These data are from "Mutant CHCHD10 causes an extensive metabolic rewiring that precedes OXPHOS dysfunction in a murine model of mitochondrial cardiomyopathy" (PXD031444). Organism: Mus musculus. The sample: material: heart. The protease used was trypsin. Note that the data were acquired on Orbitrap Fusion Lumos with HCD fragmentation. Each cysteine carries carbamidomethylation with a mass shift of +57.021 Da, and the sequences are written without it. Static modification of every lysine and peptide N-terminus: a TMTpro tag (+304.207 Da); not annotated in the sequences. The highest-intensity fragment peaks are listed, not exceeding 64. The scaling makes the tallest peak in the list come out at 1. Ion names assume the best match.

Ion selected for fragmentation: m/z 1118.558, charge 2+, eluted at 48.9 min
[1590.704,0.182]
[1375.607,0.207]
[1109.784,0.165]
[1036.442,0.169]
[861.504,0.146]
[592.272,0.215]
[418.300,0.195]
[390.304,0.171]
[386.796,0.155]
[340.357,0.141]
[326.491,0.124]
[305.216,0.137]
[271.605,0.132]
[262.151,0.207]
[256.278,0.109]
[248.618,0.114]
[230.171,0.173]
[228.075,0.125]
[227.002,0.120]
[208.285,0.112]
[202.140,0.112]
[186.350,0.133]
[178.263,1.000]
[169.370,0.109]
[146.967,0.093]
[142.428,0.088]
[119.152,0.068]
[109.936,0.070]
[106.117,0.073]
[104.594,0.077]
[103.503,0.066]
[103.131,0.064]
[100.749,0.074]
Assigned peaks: {"y2": 262.151, "intact tag": 305.216, "a1": 390.304, "b1": 418.300, "y5": 592.272, "b5": 861.504, "y9": 1036.442, "y12": 1375.607, "y14": 1590.704}
Best match: LLDTNPEINQSDSQDSR
Estimated probability: 0.90
Elemental formula: C85[13C]7H151N25[15N]2O37
Cleavages seen: 6 of 16
Protein match: E3 ubiquitin-protein ligase TRIP12 (Trip12, G5E870)
Protein positions: 1598-1614
Residues the ladder does not order: L2-D3, T4-N5, P6-I8, N9-D12, S13-D15, S16-R17